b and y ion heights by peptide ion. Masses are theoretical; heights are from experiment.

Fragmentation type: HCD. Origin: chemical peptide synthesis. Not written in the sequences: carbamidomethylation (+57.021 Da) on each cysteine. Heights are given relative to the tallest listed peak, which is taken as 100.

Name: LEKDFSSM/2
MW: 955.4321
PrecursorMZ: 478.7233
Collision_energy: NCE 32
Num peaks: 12
150.058 100 y1
237.090 49 y2
243.134 21 b2
324.122 4 y3
371.229 2 b3
471.191 2 y4
486.256 9 b4
633.324 9 b5
714.313 58 y6
720.356 13 b6
807.388 10 b7
843.355 38 y7

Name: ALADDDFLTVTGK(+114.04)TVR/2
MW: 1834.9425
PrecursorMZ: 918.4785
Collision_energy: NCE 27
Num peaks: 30
175.119 6 y1
185.128 17 b2
256.166 7 b3
274.187 3 y2
371.193 5 b4
375.235 11 y3
486.219 6 b5
601.246 11 b6
617.373 5 y4
618.359 1 y10++
674.394 33 y5
733.386 2 y12++
748.315 16 b7
775.442 69 y6
781.888 2 b14++
790.899 4 y13++
826.418 10 y14++
861.399 10 b8
874.510 43 y7
882.960 2 y15++
962.447 5 b9
975.558 100 y8
1061.515 2 b10
1088.642 53 y9
1162.563 2 b11
1235.711 20 y10
1350.738 12 y11
1465.765 8 y12
1580.792 7 y13
1651.829 5 y14

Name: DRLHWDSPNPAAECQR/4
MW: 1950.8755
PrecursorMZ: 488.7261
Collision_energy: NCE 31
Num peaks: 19
175.119 5 y1
303.178 2 y2
374.509 2 b9+++
412.196 8 b6++
416.193 6 y7++
455.712 28 b7++
463.208 14 y3
504.238 12 b8++
522.278 12 b4
561.260 100 b9++
592.251 19 y4
593.262 3 b15+++
609.786 2 b10++
663.288 75 y5
708.358 3 b5
734.325 10 y6
823.385 8 b6
831.378 2 y7
910.417 9 b7

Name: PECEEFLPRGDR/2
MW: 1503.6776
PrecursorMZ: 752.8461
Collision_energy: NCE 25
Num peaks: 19
175.119 98 y1
227.103 12 b2
347.167 9 y3
387.133 11 b3
430.741 5 y7++
495.262 11 y8++
516.176 12 b4
600.321 14 y5
639.798 100 y10++
645.218 22 b5
665.790 4 b11++
704.320 14 y11++
713.405 3 y6
792.287 13 b6
860.474 14 y7
905.371 13 b7
989.516 4 y8
1158.525 8 b9
1330.573 80 b11

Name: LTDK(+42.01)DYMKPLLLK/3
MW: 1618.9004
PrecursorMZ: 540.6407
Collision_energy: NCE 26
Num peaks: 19
147.113 4 y1
187.144 11 y3++
215.139 9 b2
260.197 3 y2
503.312 3 y8++
560.825 3 y9++
583.418 6 y5
615.298 2 b5
645.878 13 y10++
680.863 2 b11++
703.392 76 y11++
711.513 3 y6
753.915 100 y12++
778.362 1 b6
842.553 2 y7
1005.617 2 y8
1120.643 3 y9
1247.634 1 b10
1360.718 1 b11

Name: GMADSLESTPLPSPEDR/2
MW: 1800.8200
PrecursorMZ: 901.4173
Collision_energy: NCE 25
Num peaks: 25
175.119 7 y1
189.069 4 b2
260.106 3 b3
290.146 3 y2
375.133 5 b4
462.165 4 b5
516.241 18 y4
575.249 7 b6
603.273 4 y5
700.326 63 y6
704.292 10 b7
771.868 1 y14++
791.324 4 b8
813.410 2 y7
892.372 12 b9
910.463 100 y8
1011.511 18 y9
1098.543 31 y10
1102.509 9 b11
1227.585 25 y11
1286.593 4 b13
1340.669 7 y12
1427.701 4 y13
1542.728 3 y14
1613.765 2 y15

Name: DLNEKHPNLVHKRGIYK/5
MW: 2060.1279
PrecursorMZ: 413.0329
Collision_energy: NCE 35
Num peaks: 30
147.113 48 y1
229.118 17 b2
301.184 11 y7+++
310.176 21 y2
318.695 3 y5++
334.207 2 y8+++
343.161 4 b3
371.901 2 y9+++
382.742 16 y6++
409.916 4 y10+++
423.260 2 y3
442.266 100 y11+++
451.272 63 y7++
474.730 15 b8++
480.282 5 y4
487.953 28 y12+++
500.806 25 y8++
530.651 14 y13+++
557.348 22 y9++
573.665 10 y14+++
611.680 4 y15+++
614.370 31 y10++
636.383 9 y5
649.374 2 y16+++
662.896 64 y11++
731.425 14 y12++
764.478 9 y6
795.473 3 y13++
901.537 11 y7
1000.605 4 y8

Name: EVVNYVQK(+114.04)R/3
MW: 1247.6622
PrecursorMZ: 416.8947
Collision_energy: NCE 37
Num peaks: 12
175.119 35 y1
229.118 13 b2
322.696 1 y4++
328.187 4 b3
404.227 3 y5++
417.257 29 y2
442.230 4 b4
545.315 100 y3
605.293 3 b5
644.384 57 y4
807.447 25 y5
921.490 10 y6

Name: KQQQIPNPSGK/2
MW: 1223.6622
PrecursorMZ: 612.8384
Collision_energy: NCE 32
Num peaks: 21
147.113 8 y1
204.134 20 y2
257.161 9 b2
291.166 9 y3
385.219 7 b3
388.219 59 y4
419.233 2 b7++
502.262 7 y5
513.278 3 b4
539.786 13 b10++
548.791 3 y10++
599.315 100 y6
626.362 36 b5
712.399 17 y7
723.415 2 b6
837.458 24 b7
840.457 9 y8
968.516 21 y9
1021.543 5 b9
1078.564 4 b10
1096.575 10 y10

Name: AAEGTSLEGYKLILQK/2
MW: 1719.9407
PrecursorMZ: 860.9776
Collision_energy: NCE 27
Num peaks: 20
143.081 29 b2
147.113 57 y1
275.171 43 y2
388.255 86 y3
501.340 29 y4
614.424 29 y5
646.385 29 y11++
696.909 29 y12++
725.419 71 y13++
742.519 29 y6
759.352 14 b8
789.940 71 y14++
825.459 14 y15++
962.603 100 y8
1091.646 71 y9
1204.730 43 y10
1220.616 29 b12
1291.762 57 y11
1333.700 43 b13
1446.784 43 b14